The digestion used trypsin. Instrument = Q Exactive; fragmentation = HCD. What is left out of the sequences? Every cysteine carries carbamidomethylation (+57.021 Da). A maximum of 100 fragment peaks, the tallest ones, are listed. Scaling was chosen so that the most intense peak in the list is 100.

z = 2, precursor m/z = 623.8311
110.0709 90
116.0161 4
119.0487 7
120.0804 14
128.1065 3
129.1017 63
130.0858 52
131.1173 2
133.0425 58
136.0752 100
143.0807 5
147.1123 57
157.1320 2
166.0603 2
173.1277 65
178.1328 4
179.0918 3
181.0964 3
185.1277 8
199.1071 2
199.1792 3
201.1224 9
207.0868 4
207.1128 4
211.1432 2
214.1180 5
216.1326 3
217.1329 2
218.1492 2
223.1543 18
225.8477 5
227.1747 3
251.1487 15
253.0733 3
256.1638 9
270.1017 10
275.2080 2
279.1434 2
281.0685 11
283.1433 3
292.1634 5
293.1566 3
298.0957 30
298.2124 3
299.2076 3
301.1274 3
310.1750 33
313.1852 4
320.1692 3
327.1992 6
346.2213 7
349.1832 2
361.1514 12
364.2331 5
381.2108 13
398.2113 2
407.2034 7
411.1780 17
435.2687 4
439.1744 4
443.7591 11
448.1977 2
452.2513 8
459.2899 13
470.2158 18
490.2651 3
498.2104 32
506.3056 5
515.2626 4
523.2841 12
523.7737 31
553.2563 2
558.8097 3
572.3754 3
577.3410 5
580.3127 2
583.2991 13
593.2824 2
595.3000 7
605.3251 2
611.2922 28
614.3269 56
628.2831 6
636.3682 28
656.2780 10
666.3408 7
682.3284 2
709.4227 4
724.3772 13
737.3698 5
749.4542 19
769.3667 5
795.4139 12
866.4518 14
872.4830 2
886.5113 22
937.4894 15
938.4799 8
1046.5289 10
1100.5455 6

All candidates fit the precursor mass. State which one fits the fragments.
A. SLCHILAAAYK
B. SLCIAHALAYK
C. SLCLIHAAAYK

Result: A, SLCHILAAAYK.

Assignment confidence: 0.99
Marked peaks: 147.1123 = y1 | 310.1750 = y2 | 381.2108 = y3 | 452.2513 = y4 | 523.2841 = y5 | 636.3682 = y6 | 749.4542 = y7 | 886.5113 = y8 | 443.7591 = y8^2 | 523.7737 = y9^2 | 580.3127 = y10^2 | 201.1224 = b2 | 361.1514 = b3 | 498.2104 = b4 | 611.2922 = b5 | 724.3772 = b6 | 795.4139 = b7 | 398.2113 = b7^2 | 866.4518 = b8 | 937.4894 = b9 | 1100.5455 = b10 | 129.1017 = y1-H2O | 130.0858 = y1-NH3 | 292.1634 = y2-H2O | 515.2626 = y9-NH3^2 | 593.2824 = b5-H2O | 173.1277 = a2 | 470.2158 = a4 | 583.2991 = a5 | 143.0807 = internal AA | 157.1320 = internal LA-CO | 185.1277 = internal LA | 199.1792 = internal IL-CO | 214.1180 = internal AAA | 223.1543 = internal HI-CO | 227.1747 = internal IL | 251.1487 = internal HI | 256.1638 = internal LAA | 270.1017 = internal CH-CO | 298.0957 = internal CH | 298.2124 = internal ILA | 327.1992 = internal LAAA | 364.2331 = internal HIL | 411.1780 = internal LCH | 435.2687 = internal HILA | 110.0709 = imm(H) | 133.0425 = imm(C(cam)) | 136.0752 = imm(Y)